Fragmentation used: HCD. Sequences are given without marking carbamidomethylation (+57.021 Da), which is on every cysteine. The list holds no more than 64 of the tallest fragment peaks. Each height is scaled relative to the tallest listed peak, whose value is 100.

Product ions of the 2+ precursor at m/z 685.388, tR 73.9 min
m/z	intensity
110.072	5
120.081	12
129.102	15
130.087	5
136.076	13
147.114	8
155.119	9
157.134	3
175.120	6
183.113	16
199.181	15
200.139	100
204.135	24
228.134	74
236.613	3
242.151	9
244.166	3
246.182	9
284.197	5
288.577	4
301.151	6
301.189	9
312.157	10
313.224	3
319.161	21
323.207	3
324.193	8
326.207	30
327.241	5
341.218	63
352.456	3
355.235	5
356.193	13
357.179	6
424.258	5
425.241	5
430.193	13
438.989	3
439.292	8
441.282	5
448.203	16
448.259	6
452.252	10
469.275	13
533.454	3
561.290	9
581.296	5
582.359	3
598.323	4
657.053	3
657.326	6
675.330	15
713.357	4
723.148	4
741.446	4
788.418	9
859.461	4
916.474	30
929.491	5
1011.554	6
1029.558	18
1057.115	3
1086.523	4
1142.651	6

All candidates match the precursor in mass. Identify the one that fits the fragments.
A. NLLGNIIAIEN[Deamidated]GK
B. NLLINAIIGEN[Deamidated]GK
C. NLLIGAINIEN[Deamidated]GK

NLLIGAINIEN[Deamidated]GK (C).

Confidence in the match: 0.99
Annotated peaks: a2 = 200.139, b2 = 228.134, b3 = 341.218, y9 = 916.474, y2 = 204.135, y3 = 319.161, y10 = 1029.558, y4 = 448.203, y6 = 675.330, y1-H2O = 129.102, y4-H2O = 430.193, int GAIN = 356.193, int IGA = 242.151, y5 = 561.290, y7 = 788.418, b3-NH3 = 324.193, y1 = 147.114, y6-H2O = 657.326, y3-H2O = 301.151, y10-H2O = 1011.554, y11 = 1142.651, int NIE = 357.179, y1-NH3 = 130.087, int LIG = 284.197, int LIGA = 355.235, y8 = 859.461, b3-H2O = 323.207, a3 = 313.224, b6 = 582.359